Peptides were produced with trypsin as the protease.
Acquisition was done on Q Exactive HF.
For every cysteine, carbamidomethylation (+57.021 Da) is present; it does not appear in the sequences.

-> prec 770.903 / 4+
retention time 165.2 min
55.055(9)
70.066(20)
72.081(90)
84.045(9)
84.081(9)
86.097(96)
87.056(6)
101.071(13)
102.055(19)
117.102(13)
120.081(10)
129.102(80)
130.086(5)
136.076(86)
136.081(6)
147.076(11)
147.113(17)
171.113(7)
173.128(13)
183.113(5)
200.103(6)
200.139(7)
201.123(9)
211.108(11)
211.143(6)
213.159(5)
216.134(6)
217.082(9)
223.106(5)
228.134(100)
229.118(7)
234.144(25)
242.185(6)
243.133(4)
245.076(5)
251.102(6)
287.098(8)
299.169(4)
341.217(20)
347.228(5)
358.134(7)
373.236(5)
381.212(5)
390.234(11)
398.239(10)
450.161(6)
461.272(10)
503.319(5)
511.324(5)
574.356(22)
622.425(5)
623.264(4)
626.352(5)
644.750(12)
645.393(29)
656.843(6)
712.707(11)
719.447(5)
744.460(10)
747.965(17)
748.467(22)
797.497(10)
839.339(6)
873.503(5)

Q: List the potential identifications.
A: YSKDESEYGNDAQVGLKPLIEVALNISK
Match confidence: 99%

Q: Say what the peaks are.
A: 70.066 = imm P, 72.081 = imm V, 84.045 = imm E-H2O, 84.081 = imm K-NH3, 86.097 = imm L/I, 87.056 = imm N, 101.071 = imm Q, 102.055 = imm E, 129.102 = y1-H2O, 130.086 = y1-NH3, 136.076 = imm Y, 147.113 = y1, 171.113 = int GL, 173.128 = int IS-CO, 183.113 = int IS-H2O, 200.103 = int AQ, 200.139 = int QV-CO, 201.123 = int IS, 211.108 = int EV-H2O, 211.143 = int PL, 216.134 = y2-H2O, 217.082 = int ES, 223.106 = a2, 228.134 = int QV, 229.118 = int EV, 234.144 = y2, 242.185 = int LK, 243.133 = int IE, 245.076 = int DE, 251.102 = b2, 287.098 = int GND, 299.169 = int AQV, 341.217 = int LNI, 347.228 = y3, 358.134 = int GNDA, 398.239 = int QVGL, 450.161 = int YGND, 461.272 = y4, 574.356 = y5, 623.264 = b5, 644.750 = b11++, 645.393 = y6, 719.447 = y13++, 744.460 = y7, 747.965 = y14++, 748.467 = y14++ iso1, 797.497 = y15++, 839.339 = b7, 873.503 = y8

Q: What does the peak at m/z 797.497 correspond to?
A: The peak at m/z 797.497 belongs to y15++, i.e. the last 15 residues (VGLKPLIEVALNISK), charge 2+.